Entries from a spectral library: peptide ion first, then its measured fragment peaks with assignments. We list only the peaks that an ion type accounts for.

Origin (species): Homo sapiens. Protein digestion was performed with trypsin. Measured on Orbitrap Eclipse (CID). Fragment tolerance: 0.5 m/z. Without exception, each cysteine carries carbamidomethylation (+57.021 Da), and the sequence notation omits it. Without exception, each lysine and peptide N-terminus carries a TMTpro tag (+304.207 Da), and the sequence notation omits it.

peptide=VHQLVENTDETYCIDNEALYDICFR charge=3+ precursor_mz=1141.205
mz 482.21; rel_int 176; label y3
mz 595.24; rel_int 208; label y4
mz 710.30; rel_int 597; label y5
mz 786.05; rel_int 198; label b11 2+
mz 873.38; rel_int 568; label y6
mz 947.41; rel_int 300; label b13 2+
mz 986.49; rel_int 409; label y7
mz 995.79; rel_int 689; label b14-NH3 2+
mz 1004.11; rel_int 342; label b14 2+
mz 1039.53; rel_int 800; label y8-H2O
mz 1057.50; rel_int 320; label y8
mz 1061.51; rel_int 386; label b15 2+
mz 1118.68; rel_int 241; label b16 2+
mz 1183.01; rel_int 374; label b17 2+
mz 1275.29; rel_int 871; label b19 2+
mz 1300.65; rel_int 240; label y10
mz 1356.82; rel_int 999; label b20 2+
mz 1414.37; rel_int 607; label b21 2+
mz 1470.65; rel_int 388; label b22 2+
mz 1688.66; rel_int 307; label y13
Confidence: 0.99

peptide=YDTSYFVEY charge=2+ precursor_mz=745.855
mz 293.15; rel_int 192; label y2-H2O
mz 311.12; rel_int 167; label y2
mz 410.18; rel_int 75; label y3
mz 557.25; rel_int 153; label y4
mz 684.46; rel_int 54; label b3
mz 720.37; rel_int 107; label y5
mz 771.47; rel_int 109; label b4
mz 934.45; rel_int 460; label b5
mz 935.45; rel_int 118; label b5 isotope
mz 1081.56; rel_int 484; label b6
mz 1082.54; rel_int 120; label b6 isotope
mz 1180.60; rel_int 999; label b7
mz 1181.56; rel_int 228; label b7 isotope
mz 1309.67; rel_int 65; label b8
Confidence: 0.99